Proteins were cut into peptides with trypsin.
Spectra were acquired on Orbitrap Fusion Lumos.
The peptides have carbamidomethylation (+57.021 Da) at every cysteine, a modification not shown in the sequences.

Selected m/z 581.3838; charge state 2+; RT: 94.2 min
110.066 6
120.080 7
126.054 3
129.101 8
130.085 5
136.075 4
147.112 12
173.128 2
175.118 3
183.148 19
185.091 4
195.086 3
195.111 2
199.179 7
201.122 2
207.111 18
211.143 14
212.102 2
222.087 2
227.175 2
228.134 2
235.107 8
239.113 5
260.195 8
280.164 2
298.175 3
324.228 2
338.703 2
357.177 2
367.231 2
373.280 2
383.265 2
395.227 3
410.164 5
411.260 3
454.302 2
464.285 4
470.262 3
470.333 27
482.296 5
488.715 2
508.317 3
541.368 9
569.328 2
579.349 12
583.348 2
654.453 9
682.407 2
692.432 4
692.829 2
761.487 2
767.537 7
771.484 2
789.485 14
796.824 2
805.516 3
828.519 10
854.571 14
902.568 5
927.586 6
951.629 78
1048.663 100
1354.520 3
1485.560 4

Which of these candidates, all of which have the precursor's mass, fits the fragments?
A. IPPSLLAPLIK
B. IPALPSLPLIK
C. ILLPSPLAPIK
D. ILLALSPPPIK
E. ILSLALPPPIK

Option A: IPPSLLAPLIK. Looking at matched b and y ions, we get 16 for A, 11 for B, 7 for C, 7 for D and 7 for E.

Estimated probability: 99%
Annotated peaks: y1 at 147.112, y2 at 260.195, y3 at 373.280, y4 at 470.333, y5 at 541.368, y6 at 654.453, y7 at 767.537, y8 at 854.571, y9 at 951.629, y10 at 1048.663, b2 at 211.143, b4 at 395.227, b5 at 508.317, b7 at 692.432, b8 at 789.485, b9 at 902.568, y1-H2O at 129.101, y1-NH3 at 130.085, a2 at 183.148, a4 at 367.231, a8 at 761.487, internal SL-CO at 173.128, internal PS at 185.091, internal PP at 195.111, internal LL-CO at 199.179, internal SL at 201.122, internal LL at 227.175, internal PSL-H2O at 280.164, internal PSL at 298.175, internal PLI at 324.228, internal PSLL at 411.260, internal PSLLA at 482.296, internal PPSLLA at 579.349